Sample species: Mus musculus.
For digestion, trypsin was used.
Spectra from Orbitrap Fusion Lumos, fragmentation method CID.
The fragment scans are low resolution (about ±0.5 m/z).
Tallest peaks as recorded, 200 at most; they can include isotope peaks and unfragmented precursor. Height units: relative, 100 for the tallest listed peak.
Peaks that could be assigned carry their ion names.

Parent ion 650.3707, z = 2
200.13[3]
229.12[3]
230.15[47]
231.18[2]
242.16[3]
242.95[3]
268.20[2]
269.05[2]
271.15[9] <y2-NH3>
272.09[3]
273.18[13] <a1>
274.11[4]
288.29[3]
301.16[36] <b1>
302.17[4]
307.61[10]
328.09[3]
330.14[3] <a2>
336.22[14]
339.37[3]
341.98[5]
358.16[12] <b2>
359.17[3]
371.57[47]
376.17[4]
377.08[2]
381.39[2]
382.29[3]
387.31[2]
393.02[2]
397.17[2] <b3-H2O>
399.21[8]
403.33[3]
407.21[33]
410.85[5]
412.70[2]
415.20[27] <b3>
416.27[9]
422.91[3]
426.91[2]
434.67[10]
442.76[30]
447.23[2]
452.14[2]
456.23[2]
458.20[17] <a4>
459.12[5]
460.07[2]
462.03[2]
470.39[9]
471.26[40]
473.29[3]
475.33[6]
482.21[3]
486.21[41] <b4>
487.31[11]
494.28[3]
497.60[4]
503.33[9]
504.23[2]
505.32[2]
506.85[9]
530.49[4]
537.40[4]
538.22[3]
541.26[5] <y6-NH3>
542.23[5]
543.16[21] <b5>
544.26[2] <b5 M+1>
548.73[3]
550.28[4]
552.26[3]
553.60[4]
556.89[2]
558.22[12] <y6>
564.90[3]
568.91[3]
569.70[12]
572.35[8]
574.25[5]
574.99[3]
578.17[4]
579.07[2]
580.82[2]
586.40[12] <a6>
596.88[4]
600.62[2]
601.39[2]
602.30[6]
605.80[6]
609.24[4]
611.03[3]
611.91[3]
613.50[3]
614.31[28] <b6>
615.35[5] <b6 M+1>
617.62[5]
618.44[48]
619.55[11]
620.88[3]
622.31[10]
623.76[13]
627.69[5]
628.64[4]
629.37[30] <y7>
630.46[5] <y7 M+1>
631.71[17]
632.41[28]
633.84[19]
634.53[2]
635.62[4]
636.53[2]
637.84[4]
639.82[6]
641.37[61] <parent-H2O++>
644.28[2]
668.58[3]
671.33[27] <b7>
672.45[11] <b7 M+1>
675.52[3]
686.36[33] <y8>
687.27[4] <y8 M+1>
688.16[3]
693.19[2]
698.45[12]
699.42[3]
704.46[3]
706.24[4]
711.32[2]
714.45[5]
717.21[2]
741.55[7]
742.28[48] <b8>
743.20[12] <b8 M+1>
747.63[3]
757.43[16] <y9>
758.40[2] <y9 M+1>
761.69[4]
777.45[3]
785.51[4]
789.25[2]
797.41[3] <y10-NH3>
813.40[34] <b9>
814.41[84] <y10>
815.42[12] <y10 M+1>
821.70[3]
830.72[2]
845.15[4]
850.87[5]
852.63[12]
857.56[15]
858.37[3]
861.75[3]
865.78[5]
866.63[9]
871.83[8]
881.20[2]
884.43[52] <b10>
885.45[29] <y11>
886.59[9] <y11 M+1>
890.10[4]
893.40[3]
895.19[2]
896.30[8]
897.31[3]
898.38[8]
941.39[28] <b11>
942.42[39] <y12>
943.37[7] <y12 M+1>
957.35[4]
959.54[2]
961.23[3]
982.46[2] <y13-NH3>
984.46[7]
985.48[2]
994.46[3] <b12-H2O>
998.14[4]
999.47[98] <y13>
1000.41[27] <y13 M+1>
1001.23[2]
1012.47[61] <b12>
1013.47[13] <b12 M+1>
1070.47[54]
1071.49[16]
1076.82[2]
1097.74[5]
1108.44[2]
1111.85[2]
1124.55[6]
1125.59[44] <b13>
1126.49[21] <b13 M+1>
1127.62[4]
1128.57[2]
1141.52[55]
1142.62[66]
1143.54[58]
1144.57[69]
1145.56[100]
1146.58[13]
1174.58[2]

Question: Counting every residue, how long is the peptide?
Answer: Peptide length = 14 residues.

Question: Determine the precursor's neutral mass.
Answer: Multiplying (m/z − 1.00728) by 2 gives a neutral mass of 1298.727 Da.

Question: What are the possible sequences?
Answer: (+229.16)-AGGAGAGAAAGALR
Certainty: high, 99%

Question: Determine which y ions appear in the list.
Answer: y6, y7, y8, y9, y10, y11, y12 and y13.

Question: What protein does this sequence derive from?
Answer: Ryanodine receptor 1 (Ryr1, E9PZQ0), residues 4340 to 4353.